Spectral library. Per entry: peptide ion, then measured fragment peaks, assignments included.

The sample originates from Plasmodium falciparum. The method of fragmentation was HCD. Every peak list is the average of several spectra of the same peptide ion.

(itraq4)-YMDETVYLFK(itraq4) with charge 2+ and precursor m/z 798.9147
110.071  2283
129.102  1583
136.076  1326 "immonium Y"
138.066  650
142.097  795
145.109  1786 "tag ion"
155.081  508
156.113  790
157.097  761
158.092  1629
164.118  1252
173.515  708
175.119  3794
178.134  519
183.149  838
209.139  774
215.139  534
223.155  745
228.182  795
234.124  610
237.134  864
251.150  1240
257.161  843
271.177  722
274.187  4903 "y_1-NH3"
288.203  3819
290.161  849
291.215  4777 "y_1"
328.113  554
346.223  810
356.242  4382
358.295  602
362.252  1004
364.235  1683
384.236  3515
388.268  907
389.212  514
390.213  612
404.299  541
407.241  1284
424.007  511
430.242  674
438.283  3989 "y_2"
455.310  2978
475.335  630
483.305  2829
500.328  685
506.308  748
534.342  536 "y_3-NH3"
545.305  1166
551.369  2230 "y_3"
554.240  3898 "b_3"
577.344  895
583.370  1379
611.363  5293
614.364  898
616.338  1941
629.373  526
632.343  1119
646.354  524
648.892  640
649.398  650
649.899  9999
662.325  924
663.825  527
670.890  2330
683.284  1124 "b_4"
684.391  1171
684.889  5942
712.411  1181
714.426  1664 "y_4"
717.352  1223
727.436  831
740.405  5526
741.419  2258
741.936  1245
758.450  2448
766.319  1103 "b_5-H2O"
775.942  2334
784.333  771 "b_5"
784.948  1802
792.787  1154
793.115  1665
793.451  759
826.479  5582
853.489  2440
865.388  685 "b_6-H2O"
883.498  534
890.018  1152
898.510  653
913.506  4850
919.413  1043
920.413  1130
925.538  766
981.551  1245
1026.591  1578
1054.079  501
1089.513  1498
1096.578  1712
1154.690  515
ID confidence: 99%

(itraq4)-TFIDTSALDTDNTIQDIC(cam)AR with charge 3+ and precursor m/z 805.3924
101.071  708 "immonium Q"
110.072  1612
129.103  1509
130.087  749
133.044  671 "immonium C(cam)"
136.076  3723
145.109  2605 "tag ion"
147.113  1326
159.092  1083
169.134  642
171.077  889 "TS-H2O internal"
175.120  3369 "y_1"
183.150  748
187.145  1203 "TI-CO internal"
189.088  813 "TS internal"
198.088  793 "NT-H2O internal"
199.072  1449 "DT-H2O internal"
201.124  1299 "ID-CO internal"
202.130  1178
215.140  678 "TI internal"
216.099  1618 "NT internal"
217.083  1861 "DT internal"
228.135  710
229.120  1532 "ID internal"
230.078  680 "DN internal"
242.151  738 "IQ internal"
244.094  1509 "QD internal"
246.157  2976 "b_1"
263.071  671
287.221  769
291.216  6249
311.172  663
312.157  730
313.116  933 "TDN-H2O internal"
314.099  997
315.217  1027
331.126  987 "TDN internal"
357.179  1118 "IQD internal"
357.251  1326
363.215  696
387.203  2033
388.269  987
389.163  1218 "y_3-NH3"
393.228  3047 "b_2"
396.209  886
404.300  937
406.189  4782 "y_3"
429.261  2102
431.727  867
454.281  3476
476.299  683
478.317  1466 "a_3"
506.312  3908 "b_3"
519.273  6952 "y_4"
541.338  1215
558.303  2073
577.275  724
583.324  1100
595.287  881
599.320  1014
617.330  744
621.340  7699 "b_4"
629.341  2707
634.301  5292 "y_5"
696.409  1023
704.377  1976 "b_5-H2O"
722.388  2416 "b_5"
728.411  1349
729.414  1409
737.399  1402
744.347  1054 "y_6-H2O"
745.333  2024 "y_6-NH3"
762.360  9999 "y_6"
773.400  1618
791.411  4702 "b_6-H2O"
796.463  827
799.448  1488
800.452  1516
809.420  2995 "b_6"
810.498  751
862.448  6459 "b_7-H2O"
876.445  1968
880.458  3630 "b_7"
880.536  942
881.536  1416
913.537  894
923.480  664
947.489  682
976.489  1611 "y_8"
980.603  798
993.543  1211 "b_8"
1051.641  879
1073.510  1108 "y_9-NH3"
1090.537  2004 "y_9"
1108.571  1523 "b_9"
1188.538  677 "y_10-NH3"
1205.560  979 "y_10"
1306.609  666 "y_11"
1421.631  749 "y_12"
1464.831  729
ID confidence: 99%